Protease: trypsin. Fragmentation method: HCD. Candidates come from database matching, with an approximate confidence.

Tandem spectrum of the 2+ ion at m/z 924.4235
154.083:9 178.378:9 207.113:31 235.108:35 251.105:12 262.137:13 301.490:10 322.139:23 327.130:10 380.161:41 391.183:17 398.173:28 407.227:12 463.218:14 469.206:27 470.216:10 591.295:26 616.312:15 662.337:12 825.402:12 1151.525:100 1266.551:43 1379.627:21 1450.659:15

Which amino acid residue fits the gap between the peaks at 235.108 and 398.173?
Difference 163.065, in line with tyrosine (Y) (residue mass 163.063).

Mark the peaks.
262.14,y2 +DK
391.18,y3 +E
591.30,y5 +SI
662.34,y6 +A
825.40,y7 +Y
1151.53,y10 +PND
1266.55,y11 +D
1379.63,y12 +L
1450.66,y13 +A
235.11,b2 +FS
398.17,b3 +Y
469.21,b4 +A
380.16,b3-18
207.11,a2
251.11,internal SY
322.14,internal SYA
327.13,internal DPN
463.22,internal YALD

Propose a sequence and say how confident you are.
1) FSYALDPNDYASIEDK (99%)

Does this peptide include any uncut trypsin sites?
Zero missed sites.